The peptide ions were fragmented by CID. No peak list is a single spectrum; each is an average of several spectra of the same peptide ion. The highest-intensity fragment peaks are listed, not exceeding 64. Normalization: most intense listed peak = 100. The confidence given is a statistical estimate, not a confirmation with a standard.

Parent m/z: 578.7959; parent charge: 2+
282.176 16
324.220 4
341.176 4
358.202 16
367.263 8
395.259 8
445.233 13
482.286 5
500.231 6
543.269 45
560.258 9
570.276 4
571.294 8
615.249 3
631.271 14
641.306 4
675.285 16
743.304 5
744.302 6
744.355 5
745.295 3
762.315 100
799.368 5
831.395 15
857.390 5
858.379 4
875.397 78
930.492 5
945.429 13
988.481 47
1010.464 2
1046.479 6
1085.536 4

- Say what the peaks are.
    358.20 y3
  445.23 y4
  560.26 y5
  675.29 y6
  762.32 y7
  875.40 y8
  988.48 y9
  1085.54 y10
  543.27 y10++
  282.18 b3
  395.26 b4
  482.29 b5
  799.37 b8
  1010.46 b10
  341.18 y3-NH3
  744.30 y7-H2O
  745.30 y7-NH3
  857.39 y8-H2O
  858.38 y8-NH3
  367.26 a4
  570.28 parent-NH3++
  324.22 internal PII
  641.31 internal PIISDD

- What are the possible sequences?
  APIISDDSPNK
Assignment confidence: secure

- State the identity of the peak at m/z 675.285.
  The ion y6 accounts for m/z 675.285: the last 6 residues (DDSPNK), charge 1+.